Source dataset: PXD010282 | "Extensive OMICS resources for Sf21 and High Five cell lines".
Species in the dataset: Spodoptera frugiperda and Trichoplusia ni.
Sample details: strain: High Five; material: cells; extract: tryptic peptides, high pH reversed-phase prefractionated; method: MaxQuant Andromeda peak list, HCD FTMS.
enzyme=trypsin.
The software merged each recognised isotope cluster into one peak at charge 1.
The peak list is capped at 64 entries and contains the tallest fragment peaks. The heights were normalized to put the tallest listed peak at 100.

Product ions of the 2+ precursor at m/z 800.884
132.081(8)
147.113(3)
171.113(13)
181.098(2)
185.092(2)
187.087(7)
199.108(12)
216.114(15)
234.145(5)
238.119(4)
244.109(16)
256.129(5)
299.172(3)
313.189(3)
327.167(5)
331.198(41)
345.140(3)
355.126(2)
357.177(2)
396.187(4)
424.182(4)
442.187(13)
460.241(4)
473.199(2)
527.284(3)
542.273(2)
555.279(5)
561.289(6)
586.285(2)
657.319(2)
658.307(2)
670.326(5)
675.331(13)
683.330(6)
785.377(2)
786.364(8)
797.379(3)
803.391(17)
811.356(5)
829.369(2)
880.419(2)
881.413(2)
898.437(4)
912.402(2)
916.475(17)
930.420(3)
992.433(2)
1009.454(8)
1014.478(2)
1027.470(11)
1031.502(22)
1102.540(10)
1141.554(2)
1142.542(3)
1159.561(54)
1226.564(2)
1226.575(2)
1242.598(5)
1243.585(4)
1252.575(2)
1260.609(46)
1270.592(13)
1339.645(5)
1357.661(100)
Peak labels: y1 at 147.113, y2 at 234.145, y3 at 331.198, y4 at 460.241, y5 at 561.289, y6 at 675.331, y7 at 803.391, y8 at 916.475, y9 at 1031.502, y10 at 1102.540, y11 at 1159.561, y12 at 1260.609, y13 at 1357.661, b2 at 244.109, y3-18 at 313.189, y6-18 at 657.319, y6-17 at 658.307, y7-18 at 785.377, y7-17 at 786.364, y9-17 at 1014.478, y11-18 at 1141.554, y11-17 at 1142.542, y12-18 at 1242.598, y12-17 at 1243.585, y13-18 at 1339.645, y13-18^2+ at 670.326, a2 at 216.114, internal PT-28 at 171.113, internal PT-18 at 181.098, internal PS at 185.092, internal PT at 199.108, internal PTG-18 at 238.119, internal PTG at 256.129, internal PTGA at 327.167, internal NTE at 345.140, internal DIQ at 357.177, internal QNTE at 473.199, internal PTGADI at 555.279
Leading candidate: GWPTGADIQNTEPSK
Confidence: 99%
Molecular formula: C69H105N19O25
Theoretical neutral mass: 1599.7529 Da
Matched intensity: 80%
Source protein: Saccharopine dehydrogenase-like oxidoreductase (LOC113496382, A0A7E5VSQ4)